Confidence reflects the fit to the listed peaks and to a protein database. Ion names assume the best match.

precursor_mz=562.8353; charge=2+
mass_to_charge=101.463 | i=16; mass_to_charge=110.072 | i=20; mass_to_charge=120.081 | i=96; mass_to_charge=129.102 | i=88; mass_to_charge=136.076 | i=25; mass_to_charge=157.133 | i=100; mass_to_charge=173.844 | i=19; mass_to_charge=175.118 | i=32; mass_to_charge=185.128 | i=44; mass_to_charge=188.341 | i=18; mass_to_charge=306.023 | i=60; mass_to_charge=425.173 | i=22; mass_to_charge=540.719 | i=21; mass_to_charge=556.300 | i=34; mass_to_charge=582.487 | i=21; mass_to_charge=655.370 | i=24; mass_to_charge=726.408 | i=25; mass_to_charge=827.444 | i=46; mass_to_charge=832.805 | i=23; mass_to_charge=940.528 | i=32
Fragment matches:
110.072  immonium H
157.133  a(2)
175.118  y(1)
185.128  b(2)
556.300  y(4)
655.370  y(5)
726.408  y(6)
827.444  y(7)
940.528  y(8)
Best match: AILTAVHMIR
Chance of being right: 0.99
PTMs: none | Formula: C50H89N15O12S | Theoretical neutral mass: 1123.6536 Da | Intensity explained: 47% | Source protein: AP-1 complex subunit gamma-like 2 (AP1G2, O75843) | Protein positions: 158-167 | Taxon: Homo sapiens | Neutral mass: 1123.656 Da | Residues whose order the peaks leave open: A1-I2, H7-I9

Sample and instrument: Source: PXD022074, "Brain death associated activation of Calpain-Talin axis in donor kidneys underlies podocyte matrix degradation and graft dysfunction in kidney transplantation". The sample analysed here came from Homo sapiens. Sample details: run type: fraction series; material: kidney cortex biopsy, pooled; fraction: gel slice 09. Digestion of the proteins employed trypsin. Measurements were performed with Q Exactive HF as the instrument.